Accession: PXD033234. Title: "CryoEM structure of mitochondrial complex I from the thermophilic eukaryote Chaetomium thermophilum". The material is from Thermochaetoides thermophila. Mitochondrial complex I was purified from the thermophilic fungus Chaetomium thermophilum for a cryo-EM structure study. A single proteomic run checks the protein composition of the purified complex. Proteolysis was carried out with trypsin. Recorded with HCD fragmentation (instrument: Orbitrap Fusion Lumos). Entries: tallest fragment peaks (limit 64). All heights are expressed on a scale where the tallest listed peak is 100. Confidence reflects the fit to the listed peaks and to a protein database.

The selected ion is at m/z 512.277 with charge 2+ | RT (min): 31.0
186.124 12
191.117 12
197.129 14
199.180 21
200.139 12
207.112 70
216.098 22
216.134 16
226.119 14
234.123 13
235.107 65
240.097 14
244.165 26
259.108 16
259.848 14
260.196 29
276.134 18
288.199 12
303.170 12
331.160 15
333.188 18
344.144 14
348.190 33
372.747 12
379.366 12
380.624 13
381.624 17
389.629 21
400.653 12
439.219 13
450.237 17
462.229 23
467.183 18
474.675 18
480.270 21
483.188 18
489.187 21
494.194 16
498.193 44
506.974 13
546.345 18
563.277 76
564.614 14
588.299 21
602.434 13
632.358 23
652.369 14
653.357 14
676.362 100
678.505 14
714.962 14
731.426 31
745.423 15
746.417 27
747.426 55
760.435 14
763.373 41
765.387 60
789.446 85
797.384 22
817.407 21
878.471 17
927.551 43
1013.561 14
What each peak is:
y3 +GTR	333.19
y4 +E	462.23
y5 +T	563.28
y6 +L	676.36
y7 +I	789.45
b2 +AY	235.11
b3 +I	348.19
a2	207.11
Putative IDs:
1. AYILTEGTR, 99%
Theoretical neutral mass: 1022.5397 Da
Share of listed intensity explained: 30%
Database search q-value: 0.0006
Protein: Vacuolar protein sorting/targeting protein 10 (CTHT_0009300, G0S0A2)
Protein's organism: Chaetomium thermophilum
Measured neutral mass: 1022.539 Da